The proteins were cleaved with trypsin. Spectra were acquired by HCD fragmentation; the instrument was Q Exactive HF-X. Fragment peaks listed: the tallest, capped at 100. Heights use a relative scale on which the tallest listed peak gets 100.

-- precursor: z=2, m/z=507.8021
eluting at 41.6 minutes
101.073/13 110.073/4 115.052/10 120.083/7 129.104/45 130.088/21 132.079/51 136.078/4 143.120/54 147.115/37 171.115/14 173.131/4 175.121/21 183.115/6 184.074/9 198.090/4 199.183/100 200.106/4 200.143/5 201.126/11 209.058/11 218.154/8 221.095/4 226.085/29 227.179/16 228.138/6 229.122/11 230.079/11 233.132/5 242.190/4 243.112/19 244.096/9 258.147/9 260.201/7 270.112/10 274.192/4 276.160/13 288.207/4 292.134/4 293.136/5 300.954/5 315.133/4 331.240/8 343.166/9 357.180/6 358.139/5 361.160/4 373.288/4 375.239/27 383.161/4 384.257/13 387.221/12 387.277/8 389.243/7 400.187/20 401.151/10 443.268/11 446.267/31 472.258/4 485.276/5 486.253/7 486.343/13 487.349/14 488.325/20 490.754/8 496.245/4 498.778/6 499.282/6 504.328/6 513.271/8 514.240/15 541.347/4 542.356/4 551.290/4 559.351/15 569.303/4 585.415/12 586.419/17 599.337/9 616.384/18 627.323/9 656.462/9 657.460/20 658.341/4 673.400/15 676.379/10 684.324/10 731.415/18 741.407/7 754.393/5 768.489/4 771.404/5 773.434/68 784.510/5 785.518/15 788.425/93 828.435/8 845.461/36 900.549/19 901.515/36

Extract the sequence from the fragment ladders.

The precursor, m/z 507.8021 with charge state 2+, has neutral mass 1013.590 Da.

The y ladder begins at 19.018 (water plus a proton) and is read from the C-terminus:
y1 147.115: +128.097 = K
y2 276.160: +129.045 = E
y3 389.243: +113.083 = L/I
y4 446.267: +57.024 = G
y5 559.351: +113.084 = L/I
y6 673.400: +114.049 = N
y7 788.425: +115.025 = D
y8 901.515: +113.090 = L/I
Final y -> MH+: 113.08 = L/I

Answer: the peptide is IIDNIGIEK, with calculated mass 1013.576 Da. The mass differences alone cannot distinguish L from I.

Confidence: very strong
Peak annotations: 129.104 y1-H2O; 130.088 y1-NH3; 147.115 y1; 199.183 a2; 227.179 b2; 258.147 y2-H2O; 276.160 y2; 343.166 internal IDN; 389.243 y3; 400.187 internal DNIG; 446.267 y4; 541.347 y5-H2O; 559.351 y5; 673.400 y6; 771.404 y7-NH3; 788.425 y7; 901.515 y8
Apparently also in the isolation window: IDQAVVIVR (2+), giving 175.121 y1; 229.122 b2; 274.192 y2; 357.180 b3; 387.277 y3; 486.343 y4; 585.415 y5; 784.510 y7